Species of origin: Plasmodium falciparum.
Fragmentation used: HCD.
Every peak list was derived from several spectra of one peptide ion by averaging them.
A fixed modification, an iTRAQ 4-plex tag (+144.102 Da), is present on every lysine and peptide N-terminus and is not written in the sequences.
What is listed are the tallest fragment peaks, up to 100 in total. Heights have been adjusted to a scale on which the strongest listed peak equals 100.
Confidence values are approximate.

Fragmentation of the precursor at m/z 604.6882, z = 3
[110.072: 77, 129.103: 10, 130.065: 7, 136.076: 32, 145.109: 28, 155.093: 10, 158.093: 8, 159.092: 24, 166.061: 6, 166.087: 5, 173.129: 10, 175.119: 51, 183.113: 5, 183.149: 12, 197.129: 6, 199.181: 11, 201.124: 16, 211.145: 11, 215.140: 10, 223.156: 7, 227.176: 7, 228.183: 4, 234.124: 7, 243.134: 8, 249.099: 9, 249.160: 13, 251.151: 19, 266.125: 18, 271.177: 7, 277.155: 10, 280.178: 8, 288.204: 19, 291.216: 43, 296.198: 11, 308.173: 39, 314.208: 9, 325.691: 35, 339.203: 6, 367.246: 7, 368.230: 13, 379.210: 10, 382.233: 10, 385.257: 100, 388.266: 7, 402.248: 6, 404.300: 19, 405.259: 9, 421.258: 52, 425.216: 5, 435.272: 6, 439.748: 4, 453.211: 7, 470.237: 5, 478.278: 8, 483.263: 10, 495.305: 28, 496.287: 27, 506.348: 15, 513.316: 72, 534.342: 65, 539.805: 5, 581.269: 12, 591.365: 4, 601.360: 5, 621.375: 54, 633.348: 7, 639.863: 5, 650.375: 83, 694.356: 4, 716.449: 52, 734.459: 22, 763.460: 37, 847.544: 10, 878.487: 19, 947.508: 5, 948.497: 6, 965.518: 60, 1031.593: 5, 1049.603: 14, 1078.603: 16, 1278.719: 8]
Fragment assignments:
  175.119 y1
  288.204 y2
  385.257 y3
  513.316 y4
  650.375 y5
  325.691 y5^2
  763.460 y6
  382.233 y6^2
  878.487 y7
  439.748 y7^2
  965.518 y8
  483.263 y8^2
  1078.603 y9
  539.805 y9^2
  1278.719 y11
  639.863 y11^2
  308.173 b1
  421.258 b2
  534.342 b3
  621.375 b4
  734.459 b5
  847.544 b6
  1049.603 b8
  158.093 y1-NH3
  271.177 y2-NH3
  367.246 y3-H2O
  368.230 y3-NH3
  495.305 y4-H2O
  496.287 y4-NH3
  633.348 y5-NH3
  947.508 y8-H2O
  948.497 y8-NH3
  716.449 b5-H2O
  1031.593 b8-H2O
  280.178 a1
  506.348 a3
  173.129 IS-CO internal
  183.113 IS-H2O internal
  183.149 PL-CO internal
  199.181 LI-CO internal
  201.124 IS internal
  211.145 PL internal
  223.156 LH-CO internal
  227.176 LI internal
  251.151 LH internal
  266.125 HQ internal
  296.198 LIS-H2O internal
  314.208 LIS internal
  339.203 QPL internal
  379.210 LHQ internal
  453.211 SDLH internal
  110.072 imm H
  136.076 imm Y
  145.109 whole tag
Possible sequences:
- YLISLISDLHQPLR (0.99)
Modified residues: only the fixed ones
Formula: C81[13C]3H138N21[15N]O22
Calculated monoisotopic mass: 1811.0427 Da